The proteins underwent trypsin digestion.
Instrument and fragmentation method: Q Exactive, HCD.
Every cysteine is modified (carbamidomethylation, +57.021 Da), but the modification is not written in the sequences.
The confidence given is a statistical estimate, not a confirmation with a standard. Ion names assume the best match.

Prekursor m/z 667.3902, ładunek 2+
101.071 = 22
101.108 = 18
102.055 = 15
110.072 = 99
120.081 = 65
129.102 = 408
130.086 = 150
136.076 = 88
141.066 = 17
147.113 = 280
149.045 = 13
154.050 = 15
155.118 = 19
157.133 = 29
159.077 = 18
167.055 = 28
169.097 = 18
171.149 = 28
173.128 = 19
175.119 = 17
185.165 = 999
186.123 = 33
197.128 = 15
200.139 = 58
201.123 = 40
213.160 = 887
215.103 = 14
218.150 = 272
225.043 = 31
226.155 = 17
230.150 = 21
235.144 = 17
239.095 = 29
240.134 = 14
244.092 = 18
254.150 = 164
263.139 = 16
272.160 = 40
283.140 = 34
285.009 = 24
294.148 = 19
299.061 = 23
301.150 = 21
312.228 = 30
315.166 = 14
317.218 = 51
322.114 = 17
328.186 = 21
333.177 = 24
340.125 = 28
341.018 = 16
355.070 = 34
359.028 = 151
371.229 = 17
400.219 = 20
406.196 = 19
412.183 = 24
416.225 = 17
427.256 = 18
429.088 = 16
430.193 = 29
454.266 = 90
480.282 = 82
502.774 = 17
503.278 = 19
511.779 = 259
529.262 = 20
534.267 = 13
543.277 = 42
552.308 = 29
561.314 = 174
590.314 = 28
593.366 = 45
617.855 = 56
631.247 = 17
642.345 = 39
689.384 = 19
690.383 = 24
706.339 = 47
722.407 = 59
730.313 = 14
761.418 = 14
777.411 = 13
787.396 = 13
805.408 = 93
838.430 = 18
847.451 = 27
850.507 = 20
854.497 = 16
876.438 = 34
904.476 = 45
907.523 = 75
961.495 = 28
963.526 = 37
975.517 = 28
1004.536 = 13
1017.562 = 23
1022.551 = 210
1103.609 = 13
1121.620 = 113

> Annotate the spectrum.
y1 +K 147.113; y2 +A 218.150; y3 +V 317.218; y4 +Y 480.282; y5 +I 593.366; y6 +E 722.407; y7 +K 850.507; y8 +G 907.523; y8++ 454.266; y9 +D 1022.551; y9++ 511.779; y10 +V 1121.620; y10++ 561.314; y11++ +L 617.855; b2 +VL 213.160; b3 +V 312.228; b4 +D 427.256; b8 854.497; b9 +Y 1017.562; y1-H2O 129.102; y1-NH3 130.086; y2-H2O 200.139; y2-NH3 201.123; y9-H2O 1004.536; y9-H2O++ 502.774; y10-H2O 1103.609; y10-H2O++ 552.308; a2 185.165; int(GK) 186.123; int(VD) 215.103; int(YV-CO) 235.144; int(YV) 263.139; int(DGK) 301.150; int(GKE) 315.166; int(LVD) 328.186; int(VDGK) 400.219; int(EIY) 406.196; int(DGKE) 430.193; immonium K 101.108; immonium E 102.055; immonium Y 136.076; y9-H2O++ isotope 503.278

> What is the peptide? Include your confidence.
VLVDGKEIYVAK
ID confidence: high, 99%
Could also be: none found
Looks chimeric with: GTLVNGTVSAVDAK [z=2] - b2 159.077; b3 272.160; y3 333.177; b4 371.229; y6 590.314; y7 689.384; y9 847.451; y10 961.495